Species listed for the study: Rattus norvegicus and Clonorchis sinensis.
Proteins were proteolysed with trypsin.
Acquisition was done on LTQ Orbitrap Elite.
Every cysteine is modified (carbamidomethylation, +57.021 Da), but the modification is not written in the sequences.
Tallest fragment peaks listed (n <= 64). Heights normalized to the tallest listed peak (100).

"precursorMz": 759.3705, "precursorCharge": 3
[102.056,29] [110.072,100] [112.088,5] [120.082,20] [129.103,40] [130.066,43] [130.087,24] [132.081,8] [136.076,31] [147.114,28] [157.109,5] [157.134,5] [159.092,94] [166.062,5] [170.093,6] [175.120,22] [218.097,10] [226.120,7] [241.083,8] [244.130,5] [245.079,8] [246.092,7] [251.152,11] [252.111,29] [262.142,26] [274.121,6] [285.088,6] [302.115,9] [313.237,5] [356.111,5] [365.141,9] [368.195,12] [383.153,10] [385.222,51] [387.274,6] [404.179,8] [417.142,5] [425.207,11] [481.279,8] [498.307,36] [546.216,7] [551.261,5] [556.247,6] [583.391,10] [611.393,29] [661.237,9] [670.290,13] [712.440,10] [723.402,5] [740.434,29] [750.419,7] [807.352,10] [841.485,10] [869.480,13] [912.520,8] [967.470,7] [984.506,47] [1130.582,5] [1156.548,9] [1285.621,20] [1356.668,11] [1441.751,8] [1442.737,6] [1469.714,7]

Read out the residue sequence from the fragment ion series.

The precursor appears at m/z 759.3705 with charge 3+; its neutral mass is 2275.090 Da.

y ions: C-terminus first, starting mass water plus a proton (19.018):
y1 147.114: +128.096 = K
y2 262.142: +115.028 = D
y3 425.207: +163.065 = Y
y4 556.247: +131.040 = M
y5 670.290: +114.043 = N
y6 807.352: +137.062 = H
MH+ minus the last y ion: 1468.74 = residues left unassigned

b series, read from the N-terminus, starting from a proton (1.007):
b(n) 385.222: +384.215 = residues left unassigned
b(n) 498.307: +113.085 = L/I
b(n) 611.393: +113.086 = L/I
b(n) 740.434: +129.041 = E
b(n) 869.480: +129.046 = E
b(n) 984.506: +115.026 = D
b(n) 1285.621: +301.115 = tentatively D + W, order unknown

b 1285.621 plus y 807.352 differs from the neutral mass plus two protons by 184.13 = tentatively A + L/I, order unknown

From these steps alone: <384.215>LLEED<301.115><184.13>HNMYDK. L stands for leucine or isoleucine, which have the same mass.

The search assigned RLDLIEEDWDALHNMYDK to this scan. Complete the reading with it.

384.215 Da is RLD, whose residues add up to 384.212.
301.115 Da is WD, whose residues add up to 301.106.
184.13 Da is AL, whose residues add up to 184.121.
The peptide's calculated mass is 2275.058 Da.

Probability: 0.99
Peak assignments: 147.114 (y1), 262.142 (y2), 425.207 (y3), 556.247 (y4), 670.290 (y5), 807.352 (y6), 404.179 (y6 2+), 385.222 (b3), 498.307 (b4), 611.393 (b5), 740.434 (b6), 869.480 (b7), 984.506 (b8), 1285.621 (b10), 129.103 (y1-H2O), 130.087 (y1-NH3), 244.130 (y2-H2O), 368.195 (b3-NH3), 481.279 (b4-NH3), 723.402 (b6-NH3), 712.440 (a6), 841.485 (a7), 218.097 (int. NM-CO), 245.079 (int. ED), 246.092 (int. NM), 251.152 (int. LH), 252.111 (int. HN), 274.121 (int. DW-CO), 302.115 (int. DW), 383.153 (int. HNM), 417.142 (int. DWD), 546.216 (int. HNMY), 102.056 (Imm-E), 110.072 (Imm-H), 112.088 (Imm-R-NH3), 136.076 (Imm-Y), 159.092 (Imm-W)